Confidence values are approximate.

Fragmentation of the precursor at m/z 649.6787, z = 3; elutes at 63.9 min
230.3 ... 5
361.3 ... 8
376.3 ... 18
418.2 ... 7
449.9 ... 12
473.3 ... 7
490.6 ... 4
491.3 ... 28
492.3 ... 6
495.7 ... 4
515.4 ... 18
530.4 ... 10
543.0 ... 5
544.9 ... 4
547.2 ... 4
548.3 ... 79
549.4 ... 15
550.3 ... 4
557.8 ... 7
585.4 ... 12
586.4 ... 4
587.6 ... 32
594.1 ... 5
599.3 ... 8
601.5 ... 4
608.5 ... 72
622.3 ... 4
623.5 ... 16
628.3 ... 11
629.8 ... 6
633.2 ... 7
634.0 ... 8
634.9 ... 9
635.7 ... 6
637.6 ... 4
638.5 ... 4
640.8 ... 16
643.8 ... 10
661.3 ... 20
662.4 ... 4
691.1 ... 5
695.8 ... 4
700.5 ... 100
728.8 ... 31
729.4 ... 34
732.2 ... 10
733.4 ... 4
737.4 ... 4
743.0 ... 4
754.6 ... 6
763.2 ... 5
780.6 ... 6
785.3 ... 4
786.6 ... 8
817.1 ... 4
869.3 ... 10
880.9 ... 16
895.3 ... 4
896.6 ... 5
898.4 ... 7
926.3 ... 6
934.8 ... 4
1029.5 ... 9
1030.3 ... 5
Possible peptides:
#1 (tmt)-MGPPSQAMWALGDK(tmt), 0.99
Mods: a TMT 6/10/11-plex tag on the N-terminus and a TMT 6/10/11-plex tag on K14 | Precursor mass error: -0.9 ppm | Intensity explained: 61% | Bond coverage: 9 of 13 | Source protein: Acetyl-CoA carboxylase 1 (ACACA, Q13085) | Location: 230-243 | Species: Homo sapiens | Observed mass: 1946.014 Da | Specificity: one end was not made by the enzyme
Ion assignments: 361.3 = b1, 376.3 = y1, 418.2 = b2, 449.9 = b7 2+, 473.3 = y2-H2O, 491.3 = y2, 492.3 = y2 iso1, 515.4 = b8 2+ or b3, 530.4 = y3-H2O, 548.3 = y3, 549.4 = y3 iso1, 608.5 = b9 2+, 634.9 = b10-H2O 2+, 661.3 = y4, 662.4 = y4 iso1, 700.5 = b11 2+, 728.8 = b12 2+, 732.2 = y5, 733.4 = y5 iso1, 786.6 = b13 2+, 898.4 = b7, 1029.5 = b8, 1030.3 = b8 iso1

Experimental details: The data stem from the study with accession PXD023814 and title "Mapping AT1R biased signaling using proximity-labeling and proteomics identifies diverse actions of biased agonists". The sample was taken from Homo sapiens. Conditions of this sample: material: cells (streptavidin-enriched proximity-labeled proteins); genotype: doxycycline-inducible AT1R-APEX overexpression; extract: biotin-streptavidin enrichment; method: TMT multiplexed labeling, Orbitrap. Protease used: trypsin. Ions fragmented via CID. Fragments were measured at unit resolution, so match them within 0.5 m/z.